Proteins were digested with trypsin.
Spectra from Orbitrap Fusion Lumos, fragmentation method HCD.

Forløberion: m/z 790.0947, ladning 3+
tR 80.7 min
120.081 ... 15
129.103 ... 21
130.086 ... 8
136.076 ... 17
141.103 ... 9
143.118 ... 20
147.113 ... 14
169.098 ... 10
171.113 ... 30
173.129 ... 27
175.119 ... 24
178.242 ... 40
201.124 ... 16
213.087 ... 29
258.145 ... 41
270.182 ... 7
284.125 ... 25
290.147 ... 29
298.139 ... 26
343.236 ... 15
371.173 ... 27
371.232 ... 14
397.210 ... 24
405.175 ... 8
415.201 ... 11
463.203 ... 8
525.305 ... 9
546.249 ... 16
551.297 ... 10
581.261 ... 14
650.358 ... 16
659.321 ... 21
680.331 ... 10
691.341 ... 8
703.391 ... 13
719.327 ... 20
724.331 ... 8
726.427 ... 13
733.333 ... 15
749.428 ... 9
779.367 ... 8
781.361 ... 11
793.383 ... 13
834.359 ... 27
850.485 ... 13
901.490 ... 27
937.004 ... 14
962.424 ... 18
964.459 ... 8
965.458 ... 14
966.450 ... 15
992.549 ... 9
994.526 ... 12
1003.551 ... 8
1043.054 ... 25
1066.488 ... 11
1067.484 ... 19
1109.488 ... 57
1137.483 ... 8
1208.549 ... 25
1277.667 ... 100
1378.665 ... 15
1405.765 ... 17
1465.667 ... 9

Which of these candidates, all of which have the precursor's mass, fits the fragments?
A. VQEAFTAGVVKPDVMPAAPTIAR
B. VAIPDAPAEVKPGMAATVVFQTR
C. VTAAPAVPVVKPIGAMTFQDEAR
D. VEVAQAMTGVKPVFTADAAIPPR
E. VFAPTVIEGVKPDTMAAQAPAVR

Result: B, VAIPDAPAEVKPGMAATVVFQTR. Number of matched b and y ions: 1 for A, 14 for B, 2 for C, 1 for D and 1 for E.

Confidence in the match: 0.99
Annotated peaks:
m/z 175.12: y1
m/z 551.30: y4
m/z 650.36: y5
m/z 749.43: y6
m/z 850.49: y7
m/z 992.55: y9
m/z 1277.67: y12
m/z 1405.77: y13
m/z 703.39: y13^2
m/z 901.49: y17^2
m/z 937.00: y18^2
m/z 994.53: y19^2
m/z 1043.05: y20^2
m/z 171.11: b2
m/z 143.12: a2
m/z 284.13: int(PDA)
m/z 298.14: int(PAE)
m/z 371.23: int(ATVV)
m/z 397.21: int(AIPD)
m/z 525.31: int(PAEVK)
m/z 581.26: int(PDAPAE)
m/z 120.08: imm F